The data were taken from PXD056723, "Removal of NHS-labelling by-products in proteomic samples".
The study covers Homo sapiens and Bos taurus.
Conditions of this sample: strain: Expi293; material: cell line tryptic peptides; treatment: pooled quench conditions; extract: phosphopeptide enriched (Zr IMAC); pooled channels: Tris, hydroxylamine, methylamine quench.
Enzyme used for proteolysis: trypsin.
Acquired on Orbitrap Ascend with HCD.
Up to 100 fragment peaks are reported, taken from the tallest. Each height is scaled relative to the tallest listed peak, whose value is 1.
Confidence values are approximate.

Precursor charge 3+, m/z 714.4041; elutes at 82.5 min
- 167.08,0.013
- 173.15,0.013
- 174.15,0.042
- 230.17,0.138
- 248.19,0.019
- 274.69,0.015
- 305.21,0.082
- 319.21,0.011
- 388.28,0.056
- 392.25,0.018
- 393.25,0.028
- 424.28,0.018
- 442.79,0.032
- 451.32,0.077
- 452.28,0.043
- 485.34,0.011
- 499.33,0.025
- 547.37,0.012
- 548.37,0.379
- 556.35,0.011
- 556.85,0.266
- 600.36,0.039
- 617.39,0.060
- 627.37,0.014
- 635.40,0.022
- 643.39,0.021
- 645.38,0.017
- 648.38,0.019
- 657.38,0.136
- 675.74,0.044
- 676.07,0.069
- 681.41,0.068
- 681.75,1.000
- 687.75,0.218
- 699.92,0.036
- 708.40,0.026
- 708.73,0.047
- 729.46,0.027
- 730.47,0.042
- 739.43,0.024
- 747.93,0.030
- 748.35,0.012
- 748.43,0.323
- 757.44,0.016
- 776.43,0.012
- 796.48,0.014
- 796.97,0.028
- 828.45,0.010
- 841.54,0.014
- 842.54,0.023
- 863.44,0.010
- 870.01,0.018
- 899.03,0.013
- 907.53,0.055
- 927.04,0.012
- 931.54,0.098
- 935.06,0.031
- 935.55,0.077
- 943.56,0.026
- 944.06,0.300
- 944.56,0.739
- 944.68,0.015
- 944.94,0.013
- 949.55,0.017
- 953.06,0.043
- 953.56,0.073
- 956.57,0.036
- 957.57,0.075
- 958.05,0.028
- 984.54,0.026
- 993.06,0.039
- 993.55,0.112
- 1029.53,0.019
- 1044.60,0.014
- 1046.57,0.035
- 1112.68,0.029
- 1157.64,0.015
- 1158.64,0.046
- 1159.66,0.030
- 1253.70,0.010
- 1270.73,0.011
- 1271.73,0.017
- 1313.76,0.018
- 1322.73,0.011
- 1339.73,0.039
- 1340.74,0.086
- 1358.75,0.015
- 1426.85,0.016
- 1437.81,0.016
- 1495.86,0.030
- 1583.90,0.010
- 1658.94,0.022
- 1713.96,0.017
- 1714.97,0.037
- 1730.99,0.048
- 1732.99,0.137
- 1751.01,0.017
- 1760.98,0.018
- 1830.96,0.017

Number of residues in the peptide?
10 residues long.

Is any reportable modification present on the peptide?
Yes. Present: a TMTpro tag on the N-terminus, a TMTpro tag on K2, phosphorylation on S8 and a TMTpro tag on K10.

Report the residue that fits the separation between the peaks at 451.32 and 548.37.
The gap comes to 97.05. The residue that fits is proline (P), residue mass 97.05.

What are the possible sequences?
[TMTpro]-FK[TMTpro]IDSNIS[Phospho]PK[TMTpro] - confident

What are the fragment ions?
451.32 y1+, 548.37 y2+, 274.69 y2++, 828.45 y4+, 1029.53 y6+, 452.28 b1+, 442.79 b2++, 499.33 b3++, 1112.68 b4+, 556.85 b4++, 600.36 b5++, 1313.76 b6+, 657.38 b6++, 1426.85 b7+, 617.39 y3-H3PO4+, 730.47 y4-H3PO4+, 931.54 y6-H3PO4+, 1046.57 y7-H3PO4+, 1159.66 y8-H3PO4+, 796.48 y9-H3PO4++, 648.38 b6-H2O++, 1495.86 b8-H3PO4+, 748.43 b8-H3PO4++, 424.28 a1+, 681.75 precursor-H3PO4+++, 708.40 precursor-H2O+++, 708.73 precursor-NH3+++, 305.21 cleaved tag

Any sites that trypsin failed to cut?
1, on the C-terminal side of K2.

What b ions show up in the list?
b1, b2, b3, b4, b5, b6 and b7.

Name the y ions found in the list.
y1, y2, y4 and y6.